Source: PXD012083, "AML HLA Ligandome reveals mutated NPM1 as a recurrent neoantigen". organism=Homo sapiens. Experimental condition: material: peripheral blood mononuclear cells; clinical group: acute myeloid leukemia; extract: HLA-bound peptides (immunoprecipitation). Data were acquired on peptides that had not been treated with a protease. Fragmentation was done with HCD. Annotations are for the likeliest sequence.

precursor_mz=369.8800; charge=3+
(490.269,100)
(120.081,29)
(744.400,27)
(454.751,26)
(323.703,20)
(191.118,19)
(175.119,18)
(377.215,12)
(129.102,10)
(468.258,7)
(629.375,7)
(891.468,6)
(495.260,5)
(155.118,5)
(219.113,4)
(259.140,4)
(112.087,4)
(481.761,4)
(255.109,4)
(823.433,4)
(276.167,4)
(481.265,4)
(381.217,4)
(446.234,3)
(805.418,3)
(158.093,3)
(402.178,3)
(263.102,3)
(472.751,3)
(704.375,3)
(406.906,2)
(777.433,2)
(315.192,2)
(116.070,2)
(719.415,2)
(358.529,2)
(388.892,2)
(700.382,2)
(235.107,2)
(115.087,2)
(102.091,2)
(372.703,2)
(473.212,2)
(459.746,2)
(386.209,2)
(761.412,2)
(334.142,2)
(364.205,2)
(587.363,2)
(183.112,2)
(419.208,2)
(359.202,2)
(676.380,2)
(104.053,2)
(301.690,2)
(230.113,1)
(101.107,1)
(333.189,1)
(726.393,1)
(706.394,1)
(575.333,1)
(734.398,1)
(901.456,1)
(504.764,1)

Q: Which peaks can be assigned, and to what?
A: 175.119 [y1], 276.167 [y2], 377.215 [y3], 323.703 [y5++], 381.217 [y6++], 454.751 [y7++], 490.269 [y8++], 158.093 [y1-NH3], 259.140 [y2-NH3], 359.202 [y3-H2O], 629.375 [y5-NH3], 315.192 [y5-NH3++], 744.400 [y6-NH3], 372.703 [y6-NH3++], 891.468 [y7-NH3], 446.234 [y7-NH3++], 481.265 [y8-H2O++], 481.761 [y8-NH3++], 183.112 [b2-NH3], 101.107 [a1], 364.205 [parent-NH3+++], 191.118 [AF-CO internal], 219.113 [AF internal], 235.107 [FD-CO internal], 263.102 [FD internal], 334.142 [AFD internal], 112.087 [immonium R-NH3], 120.081 [immonium F]

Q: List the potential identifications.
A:
1. KAFDRITTR | 0.99

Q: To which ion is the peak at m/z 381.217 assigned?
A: The ion y6++ gives the peak at m/z 381.217; it corresponds to the last 6 residues (DRITTR), charge 2+.

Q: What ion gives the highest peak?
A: m/z 490.269 is y8++: the last 8 residues (AFDRITTR), charge 2+.

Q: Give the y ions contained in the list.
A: y1, y2, y3, y5, y6, y7 and y8.

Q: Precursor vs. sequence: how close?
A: Compared with the calculated m/z (369.8805), the error amounts to -1.3 ppm.